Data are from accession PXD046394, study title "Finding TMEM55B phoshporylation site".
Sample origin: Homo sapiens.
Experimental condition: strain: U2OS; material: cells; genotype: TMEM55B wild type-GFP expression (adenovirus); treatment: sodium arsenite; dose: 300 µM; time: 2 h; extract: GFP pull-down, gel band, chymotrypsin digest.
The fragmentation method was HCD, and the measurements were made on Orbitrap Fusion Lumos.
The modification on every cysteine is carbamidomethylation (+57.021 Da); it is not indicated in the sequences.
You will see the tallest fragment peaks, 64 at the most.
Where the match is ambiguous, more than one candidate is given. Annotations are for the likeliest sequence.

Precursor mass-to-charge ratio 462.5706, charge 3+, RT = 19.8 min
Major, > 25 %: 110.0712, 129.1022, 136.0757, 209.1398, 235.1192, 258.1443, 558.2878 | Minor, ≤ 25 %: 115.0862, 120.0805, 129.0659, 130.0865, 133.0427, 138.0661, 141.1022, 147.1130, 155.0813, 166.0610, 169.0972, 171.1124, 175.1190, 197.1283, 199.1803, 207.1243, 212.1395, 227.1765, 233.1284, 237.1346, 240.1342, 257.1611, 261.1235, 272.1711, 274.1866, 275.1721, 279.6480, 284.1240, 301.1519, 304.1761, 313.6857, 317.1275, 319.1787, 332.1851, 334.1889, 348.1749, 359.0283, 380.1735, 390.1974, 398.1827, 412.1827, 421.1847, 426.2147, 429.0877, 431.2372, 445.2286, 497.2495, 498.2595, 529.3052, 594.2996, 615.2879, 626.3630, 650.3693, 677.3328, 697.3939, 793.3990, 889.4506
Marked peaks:
imm. H	110.07
y1-18	129.10
y1-17	130.09
imm. Y	136.08
int PA-28	141.10
y1	147.11
int PA	169.10
int VP	197.13
int PH-28	207.12
int HV-28	209.14
a2	233.13
int PH	235.12
int HV	237.13
y2-18	257.16
y2-17	258.14
b2	261.12
y2	275.17
y5^2	279.65
int PAD	284.12
int PHV	334.19
y6^2	348.17
b3-18	380.17
y3	390.20
b3	398.18
int PADQ	412.18
int HPAD	421.18
int PHVP	431.24
y8^2	445.23
b4	497.25
y5	558.29
b5	594.30
int PPHPAD	615.29
y6-18	677.33
y8	889.45
Match: YPHVPPHPADQK
Confidence: very strong, 99%
Other contenders: n/a
PTMs: none; Precursor error: +0.9 ppm; Share of listed intensity explained: 74%; Bonds covered: 9 of 11; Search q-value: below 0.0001; Species: Homo sapiens; Observed mass: 1384.690 Da; Stretches of unproven order: Y1-P2, P8-A9